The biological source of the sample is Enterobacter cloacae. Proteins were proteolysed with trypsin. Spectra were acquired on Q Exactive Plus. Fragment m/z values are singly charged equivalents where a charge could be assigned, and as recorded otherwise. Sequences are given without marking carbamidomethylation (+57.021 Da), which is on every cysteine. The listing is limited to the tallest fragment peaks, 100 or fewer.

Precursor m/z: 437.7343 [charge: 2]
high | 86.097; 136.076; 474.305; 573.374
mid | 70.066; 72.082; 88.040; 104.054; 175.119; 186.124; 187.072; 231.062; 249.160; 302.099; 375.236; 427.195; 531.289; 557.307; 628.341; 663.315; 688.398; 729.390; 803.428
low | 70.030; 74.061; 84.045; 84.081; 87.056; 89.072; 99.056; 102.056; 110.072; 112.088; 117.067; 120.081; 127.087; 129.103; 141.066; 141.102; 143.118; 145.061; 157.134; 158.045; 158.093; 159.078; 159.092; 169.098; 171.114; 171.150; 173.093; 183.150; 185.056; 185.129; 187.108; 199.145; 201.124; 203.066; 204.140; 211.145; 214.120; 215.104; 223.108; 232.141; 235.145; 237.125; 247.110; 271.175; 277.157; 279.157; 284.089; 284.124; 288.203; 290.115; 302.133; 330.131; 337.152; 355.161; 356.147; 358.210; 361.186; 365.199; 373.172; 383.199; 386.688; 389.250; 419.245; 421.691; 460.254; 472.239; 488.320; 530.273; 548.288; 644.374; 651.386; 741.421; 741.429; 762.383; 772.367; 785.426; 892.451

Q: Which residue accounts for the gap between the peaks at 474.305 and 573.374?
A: The observed gap, 99.069, agrees with the residue mass of valine (V), 99.068.

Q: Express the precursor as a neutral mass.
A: 873.454 Da [(m/z − 1.00728) × 2].

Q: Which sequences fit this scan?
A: AN[Deamidated]DVVSIR (secure, 99%)

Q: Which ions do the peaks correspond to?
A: 175.119 y1 +R, 288.203 y2 +I, 375.236 y3 +S, 474.305 y4 +V, 573.374 y5 +V, 688.398 y6 +D, 803.428 y7 +N[Deamidated], 187.072 b2 +AN[Deamidated], 302.099 b3 +D, 158.093 y1-NH3, 271.175 y2-NH3, 358.210 y3-NH3, 284.089 b3-H2O, 159.078 a2, 330.131 N[Deamidated]DV internal, 72.082 V immonium, 86.097 L/I immonium, 88.040 D immonium, 112.088 R-NH3 immonium

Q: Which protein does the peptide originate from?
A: Small ribosomal subunit protein uS4 (rpsD, A0A0M3F0X6), residues 139 to 146.

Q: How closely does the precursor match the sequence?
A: A theoretical m/z of 437.7351 puts the error at -1.8 ppm.

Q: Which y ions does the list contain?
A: y1, y2, y3, y4, y5, y6 and y7.

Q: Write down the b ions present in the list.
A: b2 and b3.